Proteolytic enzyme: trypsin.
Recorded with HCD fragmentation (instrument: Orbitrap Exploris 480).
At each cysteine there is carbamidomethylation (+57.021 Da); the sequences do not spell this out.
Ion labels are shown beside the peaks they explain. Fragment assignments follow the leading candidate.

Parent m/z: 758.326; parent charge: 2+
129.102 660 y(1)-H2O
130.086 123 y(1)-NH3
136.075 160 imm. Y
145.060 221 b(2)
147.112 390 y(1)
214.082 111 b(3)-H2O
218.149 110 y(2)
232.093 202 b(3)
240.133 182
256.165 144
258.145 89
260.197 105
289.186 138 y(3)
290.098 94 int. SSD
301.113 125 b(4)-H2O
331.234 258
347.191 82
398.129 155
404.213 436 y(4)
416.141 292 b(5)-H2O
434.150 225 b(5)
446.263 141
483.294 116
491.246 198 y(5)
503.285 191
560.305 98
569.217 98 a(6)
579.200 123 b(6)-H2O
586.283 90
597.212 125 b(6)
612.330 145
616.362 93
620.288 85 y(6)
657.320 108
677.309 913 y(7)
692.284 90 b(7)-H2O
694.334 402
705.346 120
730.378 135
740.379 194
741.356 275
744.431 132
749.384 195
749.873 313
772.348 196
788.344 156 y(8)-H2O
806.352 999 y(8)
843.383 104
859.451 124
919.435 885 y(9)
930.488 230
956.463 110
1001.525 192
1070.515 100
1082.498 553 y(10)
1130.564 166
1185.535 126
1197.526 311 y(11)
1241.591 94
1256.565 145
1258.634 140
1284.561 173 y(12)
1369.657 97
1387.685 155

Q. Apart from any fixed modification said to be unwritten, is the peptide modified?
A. None.

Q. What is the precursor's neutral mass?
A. Neutral mass = 2 × (m/z − 1.00728) = 1514.637 Da.

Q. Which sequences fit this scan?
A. SGSSDYLEGESDAAK
Chance of being right: 99%
Probable co-eluting peptide: KEQEAADALNNAIK (2+, m/z 757.89): 258.145 is b(2), 260.197 is y(2), 331.234 is y(3), 586.283 is b(5), 657.320 is b(6), 772.348 is b(7), 843.383 is b(8), 956.463 is b(9), 1070.515 is b(10)